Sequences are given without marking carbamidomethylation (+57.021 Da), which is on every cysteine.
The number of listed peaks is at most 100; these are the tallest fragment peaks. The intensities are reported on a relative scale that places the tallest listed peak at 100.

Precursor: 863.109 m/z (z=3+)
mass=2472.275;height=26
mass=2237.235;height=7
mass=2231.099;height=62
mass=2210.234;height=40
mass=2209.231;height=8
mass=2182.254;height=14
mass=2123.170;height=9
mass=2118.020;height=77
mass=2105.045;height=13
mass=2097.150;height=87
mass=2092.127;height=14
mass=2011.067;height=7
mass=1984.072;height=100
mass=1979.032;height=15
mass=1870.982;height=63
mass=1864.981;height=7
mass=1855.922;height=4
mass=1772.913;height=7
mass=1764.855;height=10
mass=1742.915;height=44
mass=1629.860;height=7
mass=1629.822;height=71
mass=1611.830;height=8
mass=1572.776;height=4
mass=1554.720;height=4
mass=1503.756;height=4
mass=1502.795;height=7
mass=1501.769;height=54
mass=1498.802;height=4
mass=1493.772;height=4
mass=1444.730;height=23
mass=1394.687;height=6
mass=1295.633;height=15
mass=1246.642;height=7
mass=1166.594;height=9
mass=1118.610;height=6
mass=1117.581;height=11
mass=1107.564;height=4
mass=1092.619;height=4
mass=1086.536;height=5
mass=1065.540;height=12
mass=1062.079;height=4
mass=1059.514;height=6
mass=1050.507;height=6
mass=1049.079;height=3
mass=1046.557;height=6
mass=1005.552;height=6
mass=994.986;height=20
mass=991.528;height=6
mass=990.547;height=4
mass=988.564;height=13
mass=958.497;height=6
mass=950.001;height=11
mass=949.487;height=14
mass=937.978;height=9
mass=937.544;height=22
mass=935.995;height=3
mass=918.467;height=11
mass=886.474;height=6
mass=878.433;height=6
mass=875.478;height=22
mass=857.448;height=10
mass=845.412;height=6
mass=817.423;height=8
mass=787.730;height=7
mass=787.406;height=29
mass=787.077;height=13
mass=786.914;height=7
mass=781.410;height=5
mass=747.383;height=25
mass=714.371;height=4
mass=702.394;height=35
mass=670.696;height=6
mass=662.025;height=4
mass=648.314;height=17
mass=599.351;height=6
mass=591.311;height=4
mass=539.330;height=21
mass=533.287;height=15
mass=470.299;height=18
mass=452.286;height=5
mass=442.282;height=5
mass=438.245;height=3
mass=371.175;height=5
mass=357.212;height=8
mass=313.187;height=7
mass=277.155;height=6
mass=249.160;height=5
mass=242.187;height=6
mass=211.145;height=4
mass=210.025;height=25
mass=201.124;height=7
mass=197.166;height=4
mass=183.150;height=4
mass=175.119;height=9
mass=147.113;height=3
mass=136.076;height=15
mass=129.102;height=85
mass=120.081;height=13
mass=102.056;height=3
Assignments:
- 175.119: y1
- 533.287: y4
- 648.314: y5
- 747.383: y6
- 875.478: y7
- 438.245: y7++
- 988.564: y8
- 1246.642: y10
- 1444.730: y12
- 1501.769: y13
- 1572.776: y14
- 786.914: y14++
- 1629.822: y15
- 1742.915: y16
- 994.986: y18++
- 2118.020: y19
- 1059.514: y19++
- 2231.099: y20
- 787.077: y21+++
- 2472.275: y22
- 357.212: b3
- 470.299: b4
- 599.351: b5
- 714.371: b6
- 845.412: b7
- 958.497: b8
- 1086.536: b10
- 1611.830: y15-H2O
- 1855.922: y17-H2O
- 1050.507: y19-H2O++
- 1107.564: y20-NH3++
- 452.286: b4-H2O
- 201.124: a2
- 857.448: precursor-NH3+++
- 102.056: immonium E
- 787.406: y21+++ M+1
Best candidate: DLKIEDMLGAGPTEELKVDMLNR (0.99)
Calculated mass: 2586.3033 Da; Intensity explained: 43%; Bonds covered: 18 of 22; From protein: CBS domain containing protein (ACA1_088950, L8GVN6); Residues: 14-36; Species: Acanthamoeba castellanii; Neutral mass: 2586.305 Da; Residues the ladder does not order: P12-T13, M20-N22

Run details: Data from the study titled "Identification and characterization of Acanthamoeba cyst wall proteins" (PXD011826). The sample was taken from Acanthamoeba castellanii str. Neff. The sample: strain: Neff; material: purified mature cyst walls. Proteins were cut into peptides with trypsin.